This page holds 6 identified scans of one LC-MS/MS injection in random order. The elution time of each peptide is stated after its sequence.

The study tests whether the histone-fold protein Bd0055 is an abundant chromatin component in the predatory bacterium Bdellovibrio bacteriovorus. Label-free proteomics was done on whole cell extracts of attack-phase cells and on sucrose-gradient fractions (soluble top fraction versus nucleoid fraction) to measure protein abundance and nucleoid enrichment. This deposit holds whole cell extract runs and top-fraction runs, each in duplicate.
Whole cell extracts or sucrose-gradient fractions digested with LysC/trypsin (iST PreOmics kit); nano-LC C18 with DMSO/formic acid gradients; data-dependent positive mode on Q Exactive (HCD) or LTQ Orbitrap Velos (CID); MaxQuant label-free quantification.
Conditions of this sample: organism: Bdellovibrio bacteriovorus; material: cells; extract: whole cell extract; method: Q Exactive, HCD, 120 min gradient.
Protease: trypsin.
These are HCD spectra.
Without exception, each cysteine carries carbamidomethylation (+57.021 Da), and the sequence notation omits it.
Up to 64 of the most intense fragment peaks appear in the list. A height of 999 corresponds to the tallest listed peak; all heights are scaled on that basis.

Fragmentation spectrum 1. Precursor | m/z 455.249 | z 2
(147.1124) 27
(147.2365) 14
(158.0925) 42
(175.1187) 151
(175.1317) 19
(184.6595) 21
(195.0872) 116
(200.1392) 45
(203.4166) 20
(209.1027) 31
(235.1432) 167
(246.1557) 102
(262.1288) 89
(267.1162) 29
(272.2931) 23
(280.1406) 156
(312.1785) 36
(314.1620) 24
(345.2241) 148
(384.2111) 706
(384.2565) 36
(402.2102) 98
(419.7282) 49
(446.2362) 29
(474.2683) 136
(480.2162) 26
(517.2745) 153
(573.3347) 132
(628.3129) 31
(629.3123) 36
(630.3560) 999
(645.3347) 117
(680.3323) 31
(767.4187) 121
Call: AAHGVEGIR [98%]
Fragment assignments:
(147.1124) 27 = ?
(147.2365) 14 = ?
(158.0925) 42 = y1-NH3
(175.1187) 151 = y1
(175.1317) 19 = ?
(184.6595) 21 = ?
(195.0872) 116 = internal HG
(200.1392) 45 = ?
(203.4166) 20 = ?
(209.1027) 31 = internal AH
(235.1432) 167 = ?
(246.1557) 102 = ?
(262.1288) 89 = b3-H2O
(267.1162) 29 = ?
(272.2931) 23 = ?
(280.1406) 156 = b3
(312.1785) 36 = ?
(314.1620) 24 = ?
(345.2241) 148 = y3
(384.2111) 706 = y7++
(384.2565) 36 = ?
(402.2102) 98 = ?
(419.7282) 49 = y8++
(446.2362) 29 = ?
(474.2683) 136 = y4
(480.2162) 26 = ?
(517.2745) 153 = ?
(573.3347) 132 = y5
(628.3129) 31 = ?
(629.3123) 36 = ?
(630.3560) 999 = y6
(645.3347) 117 = ?
(680.3323) 31 = ?
(767.4187) 121 = y7
tR = 36.7 min

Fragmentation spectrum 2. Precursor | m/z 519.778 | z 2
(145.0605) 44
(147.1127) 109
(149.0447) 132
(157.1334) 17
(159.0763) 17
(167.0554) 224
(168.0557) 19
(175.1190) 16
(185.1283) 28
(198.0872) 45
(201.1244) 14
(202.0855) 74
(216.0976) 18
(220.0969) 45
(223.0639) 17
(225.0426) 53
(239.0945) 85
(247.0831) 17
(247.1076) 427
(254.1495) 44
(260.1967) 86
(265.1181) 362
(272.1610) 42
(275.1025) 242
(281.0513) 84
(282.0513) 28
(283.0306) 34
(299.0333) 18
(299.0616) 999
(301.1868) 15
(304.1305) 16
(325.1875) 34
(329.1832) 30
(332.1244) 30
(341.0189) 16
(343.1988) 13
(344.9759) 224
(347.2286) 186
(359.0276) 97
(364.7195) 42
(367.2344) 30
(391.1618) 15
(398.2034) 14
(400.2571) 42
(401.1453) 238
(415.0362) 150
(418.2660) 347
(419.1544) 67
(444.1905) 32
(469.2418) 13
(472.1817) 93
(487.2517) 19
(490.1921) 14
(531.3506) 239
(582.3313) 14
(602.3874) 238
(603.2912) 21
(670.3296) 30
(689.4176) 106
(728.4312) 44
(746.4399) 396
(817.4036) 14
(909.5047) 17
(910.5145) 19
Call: EYGSAIASLK [99%]
Fragment assignments:
(145.0605) 44 = internal GS
(147.1127) 109 = y1
(149.0447) 132 = ?
(157.1334) 17 = internal AI-CO
(159.0763) 17 = internal SA
(167.0554) 224 = ?
(168.0557) 19 = ?
(175.1190) 16 = ?
(185.1283) 28 = internal AI
(198.0872) 45 = internal GSA-H2O
(201.1244) 14 = internal SL
(202.0855) 74 = ?
(216.0976) 18 = internal GSA
(220.0969) 45 = ?
(223.0639) 17 = ?
(225.0426) 53 = ?
(239.0945) 85 = ?
(247.0831) 17 = ?
(247.1076) 427 = ?
(254.1495) 44 = internal SAI-H2O
(260.1967) 86 = y2
(265.1181) 362 = a2
(272.1610) 42 = internal SAI
(275.1025) 242 = b2-H2O
(281.0513) 84 = ?
(282.0513) 28 = ?
(283.0306) 34 = ?
(299.0333) 18 = ?
(299.0616) 999 = ?
(301.1868) 15 = ?
(304.1305) 16 = ?
(325.1875) 34 = ?
(329.1832) 30 = internal GSAI
(332.1244) 30 = b3-H2O
(341.0189) 16 = ?
(343.1988) 13 = internal SAIA
(344.9759) 224 = ?
(347.2286) 186 = y3
(359.0276) 97 = ?
(364.7195) 42 = y8-H2O++
(367.2344) 30 = ?
(391.1618) 15 = ?
(398.2034) 14 = ?
(400.2571) 42 = y4-H2O
(401.1453) 238 = ?
(415.0362) 150 = ?
(418.2660) 347 = y4
(419.1544) 67 = b4-H2O
(444.1905) 32 = ?
(469.2418) 13 = ?
(472.1817) 93 = ?
(487.2517) 19 = ?
(490.1921) 14 = b5-H2O
(531.3506) 239 = y5
(582.3313) 14 = ?
(602.3874) 238 = y6
(603.2912) 21 = ?
(670.3296) 30 = ?
(689.4176) 106 = y7
(728.4312) 44 = y8-H2O
(746.4399) 396 = y8
(817.4036) 14 = ?
(909.5047) 17 = y9
(910.5145) 19 = y9 M+1
tR = 75.4 min

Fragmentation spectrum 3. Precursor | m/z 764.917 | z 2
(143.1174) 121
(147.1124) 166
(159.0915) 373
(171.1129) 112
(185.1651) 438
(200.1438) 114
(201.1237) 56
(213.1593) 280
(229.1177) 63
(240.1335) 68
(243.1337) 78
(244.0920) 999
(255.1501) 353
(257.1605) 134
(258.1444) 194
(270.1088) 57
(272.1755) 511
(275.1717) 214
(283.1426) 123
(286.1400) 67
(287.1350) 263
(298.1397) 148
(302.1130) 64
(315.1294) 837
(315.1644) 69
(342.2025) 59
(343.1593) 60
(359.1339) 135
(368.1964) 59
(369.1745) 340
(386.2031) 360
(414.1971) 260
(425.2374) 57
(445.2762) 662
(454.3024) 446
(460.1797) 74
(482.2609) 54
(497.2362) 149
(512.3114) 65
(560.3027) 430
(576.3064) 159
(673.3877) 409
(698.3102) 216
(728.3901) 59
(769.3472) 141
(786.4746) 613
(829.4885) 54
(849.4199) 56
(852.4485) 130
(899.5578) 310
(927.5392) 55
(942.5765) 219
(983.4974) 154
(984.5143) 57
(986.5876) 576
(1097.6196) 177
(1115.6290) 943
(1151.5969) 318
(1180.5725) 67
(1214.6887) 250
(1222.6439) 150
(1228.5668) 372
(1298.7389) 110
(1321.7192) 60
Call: AGDAVESIILDGIQK [99%]
Fragment assignments:
(143.1174) 121 = internal AV-CO
(147.1124) 166 = y1
(159.0915) 373 = ?
(171.1129) 112 = internal AV
(185.1651) 438 = ?
(200.1438) 114 = ?
(201.1237) 56 = internal SI
(213.1593) 280 = ?
(229.1177) 63 = internal VE
(240.1335) 68 = ?
(243.1337) 78 = ?
(244.0920) 999 = b3
(255.1501) 353 = ?
(257.1605) 134 = y2-H2O
(258.1444) 194 = y2-NH3
(270.1088) 57 = ?
(272.1755) 511 = ?
(275.1717) 214 = y2
(283.1426) 123 = ?
(286.1400) 67 = internal DAV
(287.1350) 263 = a4
(298.1397) 148 = ?
(302.1130) 64 = ?
(315.1294) 837 = b4
(315.1644) 69 = ?
(342.2025) 59 = internal ILD
(343.1593) 60 = internal GDAV
(359.1339) 135 = ?
(368.1964) 59 = ?
(369.1745) 340 = ?
(386.2031) 360 = a5
(414.1971) 260 = b5
(425.2374) 57 = ?
(445.2762) 662 = y4
(454.3024) 446 = ?
(460.1797) 74 = ?
(482.2609) 54 = ?
(497.2362) 149 = ?
(512.3114) 65 = ?
(560.3027) 430 = y5
(576.3064) 159 = ?
(673.3877) 409 = y6
(698.3102) 216 = ?
(728.3901) 59 = ?
(769.3472) 141 = ?
(786.4746) 613 = y7
(829.4885) 54 = ?
(849.4199) 56 = ?
(852.4485) 130 = ?
(899.5578) 310 = y8
(927.5392) 55 = ?
(942.5765) 219 = ?
(983.4974) 154 = ?
(984.5143) 57 = ?
(986.5876) 576 = y9
(1097.6196) 177 = y10-H2O
(1115.6290) 943 = y10
(1151.5969) 318 = ?
(1180.5725) 67 = ?
(1214.6887) 250 = y11
(1222.6439) 150 = ?
(1228.5668) 372 = ?
(1298.7389) 110 = ?
(1321.7192) 60 = ?
tR = 126.2 min

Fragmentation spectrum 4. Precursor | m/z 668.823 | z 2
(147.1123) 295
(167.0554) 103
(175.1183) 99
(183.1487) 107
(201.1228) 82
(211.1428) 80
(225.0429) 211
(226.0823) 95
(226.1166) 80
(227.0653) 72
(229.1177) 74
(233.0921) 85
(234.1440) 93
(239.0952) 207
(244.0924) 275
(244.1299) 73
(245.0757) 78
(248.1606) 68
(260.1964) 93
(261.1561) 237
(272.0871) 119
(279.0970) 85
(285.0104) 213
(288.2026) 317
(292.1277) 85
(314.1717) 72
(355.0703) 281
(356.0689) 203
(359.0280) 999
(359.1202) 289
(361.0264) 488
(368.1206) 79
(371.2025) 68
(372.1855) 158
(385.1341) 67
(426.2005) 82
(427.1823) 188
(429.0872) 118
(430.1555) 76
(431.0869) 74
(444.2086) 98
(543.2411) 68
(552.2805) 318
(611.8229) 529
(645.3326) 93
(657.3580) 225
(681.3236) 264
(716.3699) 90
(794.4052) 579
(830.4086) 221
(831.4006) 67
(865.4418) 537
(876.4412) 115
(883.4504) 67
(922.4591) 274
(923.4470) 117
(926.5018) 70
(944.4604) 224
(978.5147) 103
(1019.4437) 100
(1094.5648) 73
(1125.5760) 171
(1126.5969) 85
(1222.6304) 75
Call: GGEDLALEYQNK [99%]
Fragment assignments:
(147.1123) 295 = y1
(167.0554) 103 = ?
(175.1183) 99 = ?
(183.1487) 107 = ?
(201.1228) 82 = ?
(211.1428) 80 = ?
(225.0429) 211 = ?
(226.0823) 95 = b3-H2O
(226.1166) 80 = ?
(227.0653) 72 = ?
(229.1177) 74 = ?
(233.0921) 85 = ?
(234.1440) 93 = ?
(239.0952) 207 = ?
(244.0924) 275 = b3
(244.1299) 73 = y2-NH3
(245.0757) 78 = ?
(248.1606) 68 = ?
(260.1964) 93 = ?
(261.1561) 237 = y2
(272.0871) 119 = ?
(279.0970) 85 = ?
(285.0104) 213 = ?
(288.2026) 317 = ?
(292.1277) 85 = ?
(314.1717) 72 = internal ALE
(355.0703) 281 = ?
(356.0689) 203 = ?
(359.0280) 999 = ?
(359.1202) 289 = b4
(361.0264) 488 = ?
(368.1206) 79 = ?
(371.2025) 68 = y3-H2O
(372.1855) 158 = y3-NH3
(385.1341) 67 = ?
(426.2005) 82 = ?
(427.1823) 188 = ?
(429.0872) 118 = ?
(430.1555) 76 = ?
(431.0869) 74 = ?
(444.2086) 98 = ?
(543.2411) 68 = b6
(552.2805) 318 = y4
(611.8229) 529 = ?
(645.3326) 93 = ?
(657.3580) 225 = ?
(681.3236) 264 = y5
(716.3699) 90 = ?
(794.4052) 579 = y6
(830.4086) 221 = ?
(831.4006) 67 = ?
(865.4418) 537 = y7
(876.4412) 115 = ?
(883.4504) 67 = ?
(922.4591) 274 = ?
(923.4470) 117 = ?
(926.5018) 70 = ?
(944.4604) 224 = ?
(978.5147) 103 = ?
(1019.4437) 100 = ?
(1094.5648) 73 = ?
(1125.5760) 171 = ?
(1126.5969) 85 = ?
(1222.6304) 75 = ?
tR = 76.4 min

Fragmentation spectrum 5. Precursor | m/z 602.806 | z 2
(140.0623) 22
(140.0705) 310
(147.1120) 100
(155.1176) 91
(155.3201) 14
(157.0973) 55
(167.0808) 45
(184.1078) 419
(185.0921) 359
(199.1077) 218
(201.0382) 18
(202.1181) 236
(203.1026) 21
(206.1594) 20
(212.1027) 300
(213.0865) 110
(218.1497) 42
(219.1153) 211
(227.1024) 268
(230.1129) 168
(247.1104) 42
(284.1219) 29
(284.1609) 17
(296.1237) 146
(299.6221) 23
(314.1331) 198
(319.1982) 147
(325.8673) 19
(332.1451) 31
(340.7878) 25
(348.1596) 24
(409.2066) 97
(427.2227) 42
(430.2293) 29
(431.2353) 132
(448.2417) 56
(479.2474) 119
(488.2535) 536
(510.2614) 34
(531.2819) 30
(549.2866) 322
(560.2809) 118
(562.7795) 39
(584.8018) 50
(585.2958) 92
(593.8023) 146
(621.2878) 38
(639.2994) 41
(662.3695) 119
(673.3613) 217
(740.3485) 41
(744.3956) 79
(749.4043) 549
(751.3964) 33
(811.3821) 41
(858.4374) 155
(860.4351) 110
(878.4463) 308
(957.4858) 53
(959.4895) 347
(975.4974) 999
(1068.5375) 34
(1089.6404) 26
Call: QTPESITETAK [99%]
Fragment assignments:
(140.0623) 22 = ?
(140.0705) 310 = ?
(147.1120) 100 = y1
(155.1176) 91 = ?
(155.3201) 14 = ?
(157.0973) 55 = ?
(167.0808) 45 = ?
(184.1078) 419 = ?
(185.0921) 359 = ?
(199.1077) 218 = internal TP
(201.0382) 18 = ?
(202.1181) 236 = a2
(203.1026) 21 = ?
(206.1594) 20 = ?
(212.1027) 300 = b2-H2O
(213.0865) 110 = b2-NH3
(218.1497) 42 = y2
(219.1153) 211 = ?
(227.1024) 268 = internal PE
(230.1129) 168 = b2
(247.1104) 42 = ?
(284.1219) 29 = ?
(284.1609) 17 = ?
(296.1237) 146 = internal PES-H2O
(299.6221) 23 = ?
(314.1331) 198 = internal PES
(319.1982) 147 = y3
(325.8673) 19 = ?
(332.1451) 31 = internal TET
(340.7878) 25 = ?
(348.1596) 24 = ?
(409.2066) 97 = ?
(427.2227) 42 = ?
(430.2293) 29 = y4-H2O
(431.2353) 132 = ?
(448.2417) 56 = y4
(479.2474) 119 = y9-H2O++
(488.2535) 536 = y9++
(510.2614) 34 = ?
(531.2819) 30 = y5-H2O
(549.2866) 322 = y5
(560.2809) 118 = ?
(562.7795) 39 = ?
(584.8018) 50 = ?
(585.2958) 92 = ?
(593.8023) 146 = parent-H2O++
(621.2878) 38 = ?
(639.2994) 41 = b6-NH3
(662.3695) 119 = y6
(673.3613) 217 = ?
(740.3485) 41 = b7-NH3
(744.3956) 79 = ?
(749.4043) 549 = y7
(751.3964) 33 = ?
(811.3821) 41 = ?
(858.4374) 155 = ?
(860.4351) 110 = y8-H2O
(878.4463) 308 = y8
(957.4858) 53 = y9-H2O
(959.4895) 347 = ?
(975.4974) 999 = y9
(1068.5375) 34 = ?
(1089.6404) 26 = ?
Apparently also in the isolation window: M[Oxidation]VTNAIEGAQR [z=2] - b2 = 247.11 | b3 = 348.16 | y4 = 431.24 | y5 = 560.28 | y6 = 673.36 | y7 = 744.40 | y8 = 858.44 | y9 = 959.49
tR = 50.1 min

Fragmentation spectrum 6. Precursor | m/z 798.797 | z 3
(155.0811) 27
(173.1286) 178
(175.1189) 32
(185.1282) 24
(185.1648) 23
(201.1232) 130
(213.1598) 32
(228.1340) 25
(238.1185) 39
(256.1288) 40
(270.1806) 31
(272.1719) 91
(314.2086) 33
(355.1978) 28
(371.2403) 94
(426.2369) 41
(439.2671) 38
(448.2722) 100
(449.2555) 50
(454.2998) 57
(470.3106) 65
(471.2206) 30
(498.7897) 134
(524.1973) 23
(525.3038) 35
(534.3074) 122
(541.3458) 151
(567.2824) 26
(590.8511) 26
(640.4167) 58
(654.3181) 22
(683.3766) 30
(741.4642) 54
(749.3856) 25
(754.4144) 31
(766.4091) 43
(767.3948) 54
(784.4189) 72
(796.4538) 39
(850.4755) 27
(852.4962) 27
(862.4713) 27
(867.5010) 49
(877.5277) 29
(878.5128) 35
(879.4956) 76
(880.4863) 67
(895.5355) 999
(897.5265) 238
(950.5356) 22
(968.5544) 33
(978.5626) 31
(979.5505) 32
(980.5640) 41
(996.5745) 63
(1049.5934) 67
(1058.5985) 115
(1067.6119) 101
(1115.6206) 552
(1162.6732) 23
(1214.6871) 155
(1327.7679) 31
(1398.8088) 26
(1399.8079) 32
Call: TVLNGGELLVALVGYPGTVAVVPR [99%]
Fragment assignments:
(155.0811) 27 = internal PG
(173.1286) 178 = a2
(175.1189) 32 = y1
(185.1282) 24 = internal AL
(185.1648) 23 = internal VL-CO
(201.1232) 130 = b2
(213.1598) 32 = internal VL
(228.1340) 25 = internal LN
(238.1185) 39 = internal PGT-H2O
(256.1288) 40 = internal PGT
(270.1806) 31 = internal LVG
(272.1719) 91 = y2
(314.2086) 33 = b3
(355.1978) 28 = internal PGTV
(371.2403) 94 = y3
(426.2369) 41 = internal PGTVA
(439.2671) 38 = y9-H2O++
(448.2722) 100 = y9++
(449.2555) 50 = ?
(454.2998) 57 = ?
(470.3106) 65 = y4
(471.2206) 30 = ?
(498.7897) 134 = ?
(524.1973) 23 = ?
(525.3038) 35 = internal PGTVAV
(534.3074) 122 = ?
(541.3458) 151 = y5
(567.2824) 26 = ?
(590.8511) 26 = ?
(640.4167) 58 = y6
(654.3181) 22 = ?
(683.3766) 30 = ?
(741.4642) 54 = y7
(749.3856) 25 = ?
(754.4144) 31 = ?
(766.4091) 43 = b8-H2O
(767.3948) 54 = b8-NH3
(784.4189) 72 = b8
(796.4538) 39 = ?
(850.4755) 27 = ?
(852.4962) 27 = ?
(862.4713) 27 = ?
(867.5010) 49 = ?
(877.5277) 29 = y9-H2O
(878.5128) 35 = y9-NH3
(879.4956) 76 = b9-H2O
(880.4863) 67 = b9-NH3
(895.5355) 999 = y9
(897.5265) 238 = ?
(950.5356) 22 = ?
(968.5544) 33 = ?
(978.5626) 31 = b10-H2O
(979.5505) 32 = b10-NH3
(980.5640) 41 = ?
(996.5745) 63 = b10
(1049.5934) 67 = b11-H2O
(1058.5985) 115 = y10
(1067.6119) 101 = b11
(1115.6206) 552 = y11
(1162.6732) 23 = b12-H2O
(1214.6871) 155 = y12
(1327.7679) 31 = y13
(1398.8088) 26 = y14
(1399.8079) 32 = y14 M+1
tR = 140.7 min